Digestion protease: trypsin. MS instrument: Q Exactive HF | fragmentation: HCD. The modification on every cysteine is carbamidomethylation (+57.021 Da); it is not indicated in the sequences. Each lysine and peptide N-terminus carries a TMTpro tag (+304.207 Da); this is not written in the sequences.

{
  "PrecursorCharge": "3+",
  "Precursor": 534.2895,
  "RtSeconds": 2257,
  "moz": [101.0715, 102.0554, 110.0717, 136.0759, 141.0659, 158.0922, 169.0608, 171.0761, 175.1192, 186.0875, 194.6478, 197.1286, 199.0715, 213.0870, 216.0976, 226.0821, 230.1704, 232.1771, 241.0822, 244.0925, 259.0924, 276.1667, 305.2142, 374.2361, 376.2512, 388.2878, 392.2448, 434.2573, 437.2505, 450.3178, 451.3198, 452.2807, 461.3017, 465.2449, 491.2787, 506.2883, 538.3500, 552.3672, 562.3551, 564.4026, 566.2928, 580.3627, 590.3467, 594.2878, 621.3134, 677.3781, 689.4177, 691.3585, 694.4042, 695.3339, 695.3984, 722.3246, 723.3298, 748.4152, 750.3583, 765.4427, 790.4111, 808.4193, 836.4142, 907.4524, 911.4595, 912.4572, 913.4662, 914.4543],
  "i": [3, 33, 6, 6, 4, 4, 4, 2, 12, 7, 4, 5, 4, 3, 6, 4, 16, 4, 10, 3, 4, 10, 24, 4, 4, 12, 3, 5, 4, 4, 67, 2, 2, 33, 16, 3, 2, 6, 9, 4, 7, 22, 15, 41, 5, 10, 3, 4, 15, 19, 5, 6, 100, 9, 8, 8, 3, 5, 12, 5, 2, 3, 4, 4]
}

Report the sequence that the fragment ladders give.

For precursor m/z 534.2895 and charge 3+: neutral mass 1599.847 Da.

The y ions, taken from the C-terminus, build up from water plus a proton (19.018):
y1 451.3198: +432.3020 = K(+304.21)
y2 580.3627: +129.0429 = E
y3 694.4042: +114.0415 = N
y4 765.4427: +71.0385 = A
Spacing between the final y ion and MH+: 835.41 = an unread stretch

The b series is read from the N-terminus and starts from a proton (1.007):
b1 465.2449: +464.2376 = C(+57.02) with the terminal +304.21
b2 594.2878: +129.0429 = E
b3 723.3298: +129.0420 = E
b4 836.4142: +113.0844 = L/I
b5 907.4524: +71.0382 = A
From the end of the b ladder to the whole peptide (MH+, less water): 675.39 = an unread stretch

Matched peptide: CEEIANEK. Calculated mass: 1599.842 Da. The mass differences alone cannot distinguish L from I.

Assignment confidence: 99%
Peak annotations: 102.0554 [immonium E]; 158.0922 [int. AN-CO]; 186.0875 [int. AN]; 216.0976 [int. NE-CO]; 226.0821 [int. NE-H2O]; 241.0822 [int. EE-H2O]; 244.0925 [int. NE]; 259.0924 [int. EE]; 305.2142 [whole tag]; 437.2505 [a1]; 451.3198 [y1]; 465.2449 [b1]; 562.3551 [y2-H2O]; 566.2928 [a2]; 580.3627 [y2]; 594.2878 [b2]; 677.3781 [y3-NH3]; 694.4042 [y3]; 695.3339 [a3]; 723.3298 [b3]; 748.4152 [y4-NH3]; 765.4427 [y4]; 808.4193 [a4]; 836.4142 [b4]; 907.4524 [b5]